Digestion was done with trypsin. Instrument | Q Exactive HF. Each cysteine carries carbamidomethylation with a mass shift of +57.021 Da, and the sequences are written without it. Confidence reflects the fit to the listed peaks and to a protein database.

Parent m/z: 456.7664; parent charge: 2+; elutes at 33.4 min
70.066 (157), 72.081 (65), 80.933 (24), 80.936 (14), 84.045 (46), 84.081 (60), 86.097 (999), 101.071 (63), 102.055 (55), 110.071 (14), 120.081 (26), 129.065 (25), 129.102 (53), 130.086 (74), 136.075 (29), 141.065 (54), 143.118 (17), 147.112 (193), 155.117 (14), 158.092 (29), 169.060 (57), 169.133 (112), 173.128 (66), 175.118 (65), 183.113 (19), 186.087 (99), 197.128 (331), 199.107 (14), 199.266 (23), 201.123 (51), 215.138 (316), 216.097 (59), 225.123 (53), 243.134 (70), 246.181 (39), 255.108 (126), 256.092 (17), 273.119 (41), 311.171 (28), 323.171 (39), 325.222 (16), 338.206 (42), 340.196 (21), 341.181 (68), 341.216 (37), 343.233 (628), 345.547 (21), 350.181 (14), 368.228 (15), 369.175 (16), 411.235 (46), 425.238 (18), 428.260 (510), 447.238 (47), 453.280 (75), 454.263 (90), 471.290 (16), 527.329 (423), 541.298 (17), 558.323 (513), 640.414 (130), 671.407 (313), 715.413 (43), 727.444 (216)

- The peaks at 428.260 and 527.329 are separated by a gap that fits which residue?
  Here the gap is 99.069, a match for valine (V) with its residue mass of 99.068.

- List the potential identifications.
  ANSIVPVGR
ID confidence: near certain, 99%

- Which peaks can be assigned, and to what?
  70.066: imm(P)
72.081: imm(V)
86.097: imm(L/I)
158.092: a2
169.060: b2-NH3
169.133: int. VP-CO
173.128: int. SI-CO
175.118: y1
183.113: int. SI-H2O
186.087: b2
197.128: int. VP
201.123: int. SI
255.108: b3-H2O
256.092: b3-NH3
273.119: b3
369.175: b4-NH3
411.235: y4-NH3
428.260: y4
527.329: y5
640.414: y6
727.444: y7
Probably co-isolated: ELLSQPVK [z=2] - y1 147.112, b2 243.134, y2 246.181, y3 343.233, y4 471.290, y5 558.323, y6 671.407